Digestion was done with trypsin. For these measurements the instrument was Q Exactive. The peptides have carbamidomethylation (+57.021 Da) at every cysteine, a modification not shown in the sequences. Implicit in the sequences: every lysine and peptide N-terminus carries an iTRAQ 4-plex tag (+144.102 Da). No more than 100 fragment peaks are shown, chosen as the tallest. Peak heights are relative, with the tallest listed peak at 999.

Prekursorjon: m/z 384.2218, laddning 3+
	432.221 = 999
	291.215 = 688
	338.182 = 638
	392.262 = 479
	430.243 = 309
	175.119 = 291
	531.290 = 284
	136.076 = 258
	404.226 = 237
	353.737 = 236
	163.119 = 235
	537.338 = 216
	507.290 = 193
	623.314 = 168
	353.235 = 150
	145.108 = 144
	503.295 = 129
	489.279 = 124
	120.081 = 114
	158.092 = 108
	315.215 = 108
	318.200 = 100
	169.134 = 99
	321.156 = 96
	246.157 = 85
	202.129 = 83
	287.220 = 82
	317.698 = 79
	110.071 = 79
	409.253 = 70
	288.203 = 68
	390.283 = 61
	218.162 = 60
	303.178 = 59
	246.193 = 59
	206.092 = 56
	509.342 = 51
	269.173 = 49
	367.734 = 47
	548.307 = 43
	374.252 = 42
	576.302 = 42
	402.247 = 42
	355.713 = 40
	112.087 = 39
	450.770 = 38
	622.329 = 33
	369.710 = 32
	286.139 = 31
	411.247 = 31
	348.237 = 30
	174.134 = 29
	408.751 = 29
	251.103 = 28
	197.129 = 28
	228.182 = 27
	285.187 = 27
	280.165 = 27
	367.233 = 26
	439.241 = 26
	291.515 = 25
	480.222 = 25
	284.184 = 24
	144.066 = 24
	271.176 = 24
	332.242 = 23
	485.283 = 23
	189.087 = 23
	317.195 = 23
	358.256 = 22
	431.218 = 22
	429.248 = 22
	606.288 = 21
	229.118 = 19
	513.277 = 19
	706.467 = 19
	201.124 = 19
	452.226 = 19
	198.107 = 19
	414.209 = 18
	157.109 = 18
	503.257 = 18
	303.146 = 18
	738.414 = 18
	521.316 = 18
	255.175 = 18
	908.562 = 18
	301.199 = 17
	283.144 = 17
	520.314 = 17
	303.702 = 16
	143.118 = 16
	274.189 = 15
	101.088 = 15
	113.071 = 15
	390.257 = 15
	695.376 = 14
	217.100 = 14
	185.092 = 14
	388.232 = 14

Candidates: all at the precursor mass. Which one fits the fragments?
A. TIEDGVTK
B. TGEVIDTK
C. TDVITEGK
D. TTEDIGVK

The answer is B. Per candidate, the matched b and y ions number 3 for A, 7 for B, 3 for C and 3 for D.

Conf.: 0.99
What each peak is:
m/z 145.11: intact tag
m/z 218.16: a1
m/z 246.16: b1
m/z 274.19: y1-NH3
m/z 286.14: int. GEV
m/z 291.22: y1
m/z 303.18: b2
m/z 374.25: y2-H2O
m/z 392.26: y2
m/z 404.23: a3
m/z 414.21: b3-H2O
m/z 432.22: b3
m/z 489.28: y3-H2O
m/z 503.30: a4
m/z 507.29: y3
m/z 513.28: b4-H2O
m/z 531.29: b4